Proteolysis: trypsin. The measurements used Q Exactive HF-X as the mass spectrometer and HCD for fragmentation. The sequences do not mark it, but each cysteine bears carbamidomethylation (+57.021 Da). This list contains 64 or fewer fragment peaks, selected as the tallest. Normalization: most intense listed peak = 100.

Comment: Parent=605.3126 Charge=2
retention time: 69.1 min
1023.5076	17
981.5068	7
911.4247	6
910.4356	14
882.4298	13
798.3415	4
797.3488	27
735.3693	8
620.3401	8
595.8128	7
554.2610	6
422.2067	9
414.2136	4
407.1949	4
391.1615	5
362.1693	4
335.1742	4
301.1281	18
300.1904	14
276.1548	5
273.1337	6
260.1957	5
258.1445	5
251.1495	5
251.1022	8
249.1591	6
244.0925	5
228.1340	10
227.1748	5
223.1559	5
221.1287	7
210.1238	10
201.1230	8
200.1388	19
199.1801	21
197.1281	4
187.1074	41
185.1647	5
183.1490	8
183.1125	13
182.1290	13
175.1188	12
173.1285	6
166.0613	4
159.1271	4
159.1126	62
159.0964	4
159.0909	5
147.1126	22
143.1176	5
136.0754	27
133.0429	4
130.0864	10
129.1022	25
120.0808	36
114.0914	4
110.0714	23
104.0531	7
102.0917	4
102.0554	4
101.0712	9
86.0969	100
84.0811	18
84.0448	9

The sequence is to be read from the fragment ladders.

Precursor m/z = 605.3126, charge = 2+, neutral mass = 1208.611 Da.

y ladder from the C-terminus, baseline water + proton = 19.018:
y1 147.1126: +128.0948 = K
y2 276.1548: +129.0422 = E
y3 407.1949: +131.0401 = M
y4 554.2610: +147.0661 = F
y6 797.3488: +243.0878 = a gap (could be D + Q, or E + N, or G + W, in either order)
y7 910.4356: +113.0868 = L/I
y8 1023.5076: +113.0720 = L/I
How far from the last y ion to MH+? 186.11 = a gap (could be S + V, in either order)

Here is the b series, read from the N-terminus and starting from a proton (1.007):
b2 187.1074: +186.1001 = a gap (could be S + V, in either order)
b3 300.1904: +113.0830 = L/I

Combined: {186.1001}LL{243.0878}FMEK. These steps give only the mass of each gap. I and L are not distinguished.

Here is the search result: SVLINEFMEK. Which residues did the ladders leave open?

- SV: calculated 186.100, observed 186.1001
- NE: calculated 243.086, observed 243.0878
Calculated mass 1208.611 Da; observed 1208.611 Da.

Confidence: 99%
Assignments:
ion	m/z
E-H2O immonium	84.0448
K-NH3 immonium	84.0811
L/I immonium	86.0969
E immonium	102.0554
M immonium	104.0531
F immonium	120.0808
y1-H2O	129.1022
y1-NH3	130.0864
y1	147.1126
a2	159.1126
b2	187.1074
internal LI-CO	199.1801
internal IN-CO	200.1388
internal LI	227.1748
internal IN	228.1340
internal NE	244.0925
y2-H2O	258.1445
y2	276.1548
b3	300.1904
internal NEF	391.1615
y3	407.1949
y4	554.2610
y6	797.3488
y7	910.4356
y8	1023.5076